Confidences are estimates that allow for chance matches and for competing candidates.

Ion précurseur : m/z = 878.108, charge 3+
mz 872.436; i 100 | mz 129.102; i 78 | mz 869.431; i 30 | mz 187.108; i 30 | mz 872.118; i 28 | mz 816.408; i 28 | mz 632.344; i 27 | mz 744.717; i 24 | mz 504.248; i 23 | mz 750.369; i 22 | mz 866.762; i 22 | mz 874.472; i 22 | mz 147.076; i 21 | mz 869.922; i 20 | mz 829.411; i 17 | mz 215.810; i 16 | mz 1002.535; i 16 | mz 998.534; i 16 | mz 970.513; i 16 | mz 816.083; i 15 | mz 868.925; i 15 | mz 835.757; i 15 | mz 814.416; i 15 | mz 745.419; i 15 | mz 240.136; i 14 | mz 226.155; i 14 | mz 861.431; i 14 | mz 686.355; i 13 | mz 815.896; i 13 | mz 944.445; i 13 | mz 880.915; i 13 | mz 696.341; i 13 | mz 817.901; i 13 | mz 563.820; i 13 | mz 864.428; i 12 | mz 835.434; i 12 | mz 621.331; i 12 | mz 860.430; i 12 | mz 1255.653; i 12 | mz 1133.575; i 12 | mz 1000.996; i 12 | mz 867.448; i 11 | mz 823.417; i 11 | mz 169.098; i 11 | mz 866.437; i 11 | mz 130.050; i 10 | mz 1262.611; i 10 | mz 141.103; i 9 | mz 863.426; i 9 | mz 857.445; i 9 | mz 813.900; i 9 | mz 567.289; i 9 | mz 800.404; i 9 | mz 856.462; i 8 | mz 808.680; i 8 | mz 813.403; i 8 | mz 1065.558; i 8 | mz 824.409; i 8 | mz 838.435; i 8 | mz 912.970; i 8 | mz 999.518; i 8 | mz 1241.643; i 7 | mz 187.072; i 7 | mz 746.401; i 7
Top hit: GEVDRKLAEKDEEMEQIKRNSQ, 99%
Calculated mass: 2631.2922 Da
Observed mass: 2631.302 Da
Residues whose order the peaks leave open: G1-E2, V3-E9, E15-Q16, R19-S21
Ion assignments:
mz,ion
147.076,y1
504.248,y4
632.344,y5
745.419,y6
1002.535,y8
1133.575,y9
567.289,y9++
1262.611,y10
696.341,y11++
817.901,y13++
816.083,y20+++
187.072,b2
998.534,b9
563.820,b10++
1241.643,b11
621.331,b11++
750.369,b13++
815.896,b14++
944.445,b16++
1000.996,b17++
130.050,y1-NH3
856.462,y7-NH3
872.118,parent-H2O+++
872.436,parent-NH3+++

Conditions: The material is from Siniperca chuatsi. Recorded for this sample: material: fermented fish (Chouguiyu); treatment: spontaneous fermentation; time: 8 days fermentation; extract: peptide extract (0.01 M HCl, ethanol deproteinised). The experiment did not involve protease digestion of the sample. Tandem mass spectra were obtained on Q Exactive HF by means of HCD fragmentation.